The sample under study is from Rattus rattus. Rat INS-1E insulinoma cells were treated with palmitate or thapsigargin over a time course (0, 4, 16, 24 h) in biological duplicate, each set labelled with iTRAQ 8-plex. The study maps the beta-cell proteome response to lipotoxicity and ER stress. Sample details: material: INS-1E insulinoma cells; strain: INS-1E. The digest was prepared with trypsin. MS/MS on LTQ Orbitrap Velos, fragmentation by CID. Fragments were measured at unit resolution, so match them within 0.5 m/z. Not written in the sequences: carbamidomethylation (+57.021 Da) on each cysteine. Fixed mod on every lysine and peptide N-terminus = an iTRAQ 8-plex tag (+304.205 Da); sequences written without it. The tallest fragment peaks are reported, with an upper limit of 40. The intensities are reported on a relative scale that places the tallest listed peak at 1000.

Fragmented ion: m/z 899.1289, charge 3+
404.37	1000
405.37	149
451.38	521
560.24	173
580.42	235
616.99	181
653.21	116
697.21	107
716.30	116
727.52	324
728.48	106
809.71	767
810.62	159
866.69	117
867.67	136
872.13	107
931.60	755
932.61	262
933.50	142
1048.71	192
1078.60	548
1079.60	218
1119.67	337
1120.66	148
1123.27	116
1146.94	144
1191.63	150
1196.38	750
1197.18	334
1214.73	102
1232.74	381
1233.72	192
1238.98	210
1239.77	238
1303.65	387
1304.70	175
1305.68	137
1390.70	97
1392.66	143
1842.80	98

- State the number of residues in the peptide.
  Number of residues: 19.

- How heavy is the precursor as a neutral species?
  It comes to 2694.365 Da, via (m/z − 1.00728) × 3.

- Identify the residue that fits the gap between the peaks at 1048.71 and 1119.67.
  The gap comes to 70.96. The residue that fits is alanine (A), residue mass 71.04.

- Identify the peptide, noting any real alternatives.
  VPSTETEALASNLM(ox)GM(ox)FEK (prob. 99%)

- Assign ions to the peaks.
  451.38 y1, 580.42 y2, 727.52 y3, 931.60 y5, 1078.60 y6, 1191.63 y7, 1305.68 y8, 1392.66 y9, 697.21 y9^2, 1146.94 y18^2, 404.37 b1, 1048.71 b7, 1119.67 b8, 1232.74 b9, 616.99 b9^2, 1303.65 b10, 1390.70 b11, 809.71 b13^2, 1123.27 b18^2, 1214.73 b9-18, 405.37 b1 M+1, 728.48 y3 M+1, 932.61 y5 M+1, 1079.60 y6 M+1, 1120.66 b8 M+1, 1233.72 b9 M+1, 1304.70 b10 M+1

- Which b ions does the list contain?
  b1, b7, b8, b9, b10, b11, b13 and b18.

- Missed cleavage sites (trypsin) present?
  There are none.

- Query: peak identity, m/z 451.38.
  That's y1 at m/z 451.38, in other words the last residue (K), charge 1+.